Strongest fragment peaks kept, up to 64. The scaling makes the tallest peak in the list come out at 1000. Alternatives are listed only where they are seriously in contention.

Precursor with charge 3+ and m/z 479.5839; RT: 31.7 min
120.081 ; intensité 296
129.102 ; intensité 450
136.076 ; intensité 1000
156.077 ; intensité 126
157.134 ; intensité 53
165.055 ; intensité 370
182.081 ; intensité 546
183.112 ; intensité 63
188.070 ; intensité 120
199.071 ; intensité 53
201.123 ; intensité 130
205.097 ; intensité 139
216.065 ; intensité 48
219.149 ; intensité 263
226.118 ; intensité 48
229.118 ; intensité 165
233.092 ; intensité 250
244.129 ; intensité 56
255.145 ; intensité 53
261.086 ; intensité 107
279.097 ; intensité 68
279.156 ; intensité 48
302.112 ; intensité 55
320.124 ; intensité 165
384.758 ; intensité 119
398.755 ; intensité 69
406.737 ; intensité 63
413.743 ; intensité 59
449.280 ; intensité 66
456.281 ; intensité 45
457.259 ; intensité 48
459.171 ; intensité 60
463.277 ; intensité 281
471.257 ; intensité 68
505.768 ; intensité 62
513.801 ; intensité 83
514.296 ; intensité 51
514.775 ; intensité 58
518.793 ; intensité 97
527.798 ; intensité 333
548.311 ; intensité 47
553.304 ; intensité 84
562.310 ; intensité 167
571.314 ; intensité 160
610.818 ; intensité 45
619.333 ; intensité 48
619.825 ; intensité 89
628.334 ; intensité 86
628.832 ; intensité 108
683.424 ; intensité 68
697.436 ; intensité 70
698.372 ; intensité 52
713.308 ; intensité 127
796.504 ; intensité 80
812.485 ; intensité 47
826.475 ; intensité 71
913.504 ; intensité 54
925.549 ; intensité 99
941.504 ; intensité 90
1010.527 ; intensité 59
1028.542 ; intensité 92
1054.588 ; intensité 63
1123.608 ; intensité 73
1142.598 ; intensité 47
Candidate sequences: {"LDKVRALEESNY": "99%"}
Chemical formula: C62H101N17O22
Calculated monoisotopic mass: 1435.7307 Da
Share of listed intensity explained: 47%
Bond coverage: 8 of 11
Protein: Keratin, type I cytoskeletal 10 (KRT10, P13645)
Protein positions: 161-172
Taxon: Homo sapiens
Order not fixed by the main ion series: L1-D2, K3-V4, R5-A6
Peak identities:
* 182.081 = y1 +Y
* 229.118 = b2 +LD
* 456.281 = b4 +KV
* 683.424 = b6 +RA
* 796.504 = b7 +L
* 398.755 = b7^2+
* 925.549 = b8 +E
* 463.277 = b8^2+
* 1054.588 = b9 +E
* 527.798 = b9^2+
* 571.314 = b10^2+ +S
* 628.334 = b11^2+ +N
* 279.097 = y2-17
* 518.793 = b9-18^2+
* 1123.608 = b10-18
* 562.310 = b10-18^2+
* 619.333 = b11-18^2+
* 619.825 = b11-17^2+
* 201.123 = a2
* 244.129 = internal DK
* 136.076 = immonium Y
* 628.832 = b11^2+ 13C

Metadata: organism=Homo sapiens. Anti-HA immunoprecipitation from HEK 293T cells; S-trap digestion with chymotrypsin, reduction and alkylation, Oasis HLB cleanup; nanoAcquity nanoLC on Q Exactive Plus, DDA Top10; Proteome Discoverer search for arginine methylation. Conditions of this sample: strain: HEK 293T; extract: chymotrypsin digest. The peptides result from digestion with chymotrypsin. The fragments were produced by HCD.